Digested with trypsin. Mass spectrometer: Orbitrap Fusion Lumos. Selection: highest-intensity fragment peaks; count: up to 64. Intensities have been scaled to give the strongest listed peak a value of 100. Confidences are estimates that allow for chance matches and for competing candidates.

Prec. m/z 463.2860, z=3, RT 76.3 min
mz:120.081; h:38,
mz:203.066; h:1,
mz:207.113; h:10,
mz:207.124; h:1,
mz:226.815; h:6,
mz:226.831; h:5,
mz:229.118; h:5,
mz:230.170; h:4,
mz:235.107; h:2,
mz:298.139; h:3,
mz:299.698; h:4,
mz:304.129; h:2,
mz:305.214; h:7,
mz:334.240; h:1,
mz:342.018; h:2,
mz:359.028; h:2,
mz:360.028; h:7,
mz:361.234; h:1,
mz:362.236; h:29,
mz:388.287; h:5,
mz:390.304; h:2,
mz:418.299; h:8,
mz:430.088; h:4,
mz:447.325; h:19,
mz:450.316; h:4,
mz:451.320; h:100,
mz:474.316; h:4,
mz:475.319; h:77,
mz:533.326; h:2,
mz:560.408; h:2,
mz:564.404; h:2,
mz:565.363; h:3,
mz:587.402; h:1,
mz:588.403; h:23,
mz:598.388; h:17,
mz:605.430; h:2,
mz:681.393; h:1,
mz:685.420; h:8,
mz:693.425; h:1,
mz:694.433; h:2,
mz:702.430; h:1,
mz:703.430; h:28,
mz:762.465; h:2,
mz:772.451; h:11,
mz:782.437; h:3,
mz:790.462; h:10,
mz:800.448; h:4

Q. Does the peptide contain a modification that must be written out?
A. Yes, it is modified: a TMTpro tag on the N-terminus and a TMTpro tag on K7.

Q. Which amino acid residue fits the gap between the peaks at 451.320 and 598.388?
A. A difference of 147.068 is observed; it matches phenylalanine (F), residue mass 147.068.

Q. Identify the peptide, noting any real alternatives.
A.
1) [TMTpro]-GILDSFK[TMTpro], very strong

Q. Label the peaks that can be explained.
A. {"451.320": "y1 +K[TMTpro]", "598.388": "y2 +F", "299.698": "y2++", "685.420": "y3 +S", "800.448": "y4 +D", "362.236": "b1 +[TMTpro]-G", "475.319": "b2 +I", "588.403": "b3 +L", "703.430": "b4 +D", "790.462": "b5 +S", "782.437": "y4-H2O", "772.451": "b5-H2O", "334.240": "a1", "447.325": "a2", "560.408": "a3", "762.465": "a5", "203.066": "internal DS", "207.113": "internal SF-CO", "229.118": "internal LD", "235.107": "internal SF", "120.081": "imm. F", "305.214": "whole tag"}

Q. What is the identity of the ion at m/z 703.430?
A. Peak m/z 703.430 -> b4: the first 4 residues (GILD), charge 1+.

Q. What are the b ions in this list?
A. b1, b2, b3, b4 and b5.

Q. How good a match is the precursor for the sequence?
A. Against the calculated m/z of 463.2862, the error is -0.5 ppm.

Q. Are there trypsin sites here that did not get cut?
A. No, none.